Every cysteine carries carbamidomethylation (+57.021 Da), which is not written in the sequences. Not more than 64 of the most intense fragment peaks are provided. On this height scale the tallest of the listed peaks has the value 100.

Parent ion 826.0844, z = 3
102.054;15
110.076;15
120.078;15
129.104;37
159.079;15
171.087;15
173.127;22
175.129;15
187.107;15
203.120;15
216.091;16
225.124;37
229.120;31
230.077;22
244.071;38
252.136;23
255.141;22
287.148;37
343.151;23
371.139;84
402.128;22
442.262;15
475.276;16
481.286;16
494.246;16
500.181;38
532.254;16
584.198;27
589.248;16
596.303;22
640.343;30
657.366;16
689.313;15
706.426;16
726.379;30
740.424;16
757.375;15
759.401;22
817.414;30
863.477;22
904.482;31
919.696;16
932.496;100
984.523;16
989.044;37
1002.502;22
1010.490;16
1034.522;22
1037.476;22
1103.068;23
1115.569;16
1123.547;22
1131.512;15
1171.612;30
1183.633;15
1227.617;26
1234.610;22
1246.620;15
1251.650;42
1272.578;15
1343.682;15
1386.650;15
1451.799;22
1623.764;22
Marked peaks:
| m/z | ion |
|---|---|
| 759.401 | y(6) |
| 1251.650 | y(10) |
| 1451.799 | y(12) |
| 726.379 | y(12)^2 |
| 932.496 | y(17)^2 |
| 989.044 | y(18)^2 |
| 371.139 | b(3) |
| 500.181 | b(4) |
| 129.104 | y(1)-H2O |
| 1234.610 | y(10)-NH3 |
| 244.071 | a(2) |
| 102.054 | immonium E |
Leading candidate: [Gln->pyro-Glu]-QCVELGGNLASIHNQLTHNFLK
Estimated confidence: highly likely
Mods: cyclisation to pyroglutamate on the N-terminus
Elemental formula: C108H170N32O33S
Mass error: -0.6 ppm
Source protein: Ladderlectin-like (LOC109090858, A0A8C2CYT5)
Protein's organism: Cyprinus carpio
Measured neutral mass: 2475.231 Da

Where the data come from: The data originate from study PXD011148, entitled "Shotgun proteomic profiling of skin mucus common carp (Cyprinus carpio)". Sample species: Cyprinus carpio. Sample details: material: skin mucus; treatment: Ichthyophthirius multifiliis exposure by cohabitation; time: 1 day post-exposure; group: exposed 1 day. Cleavage enzyme: trypsin. Recorded on TripleTOF 5600.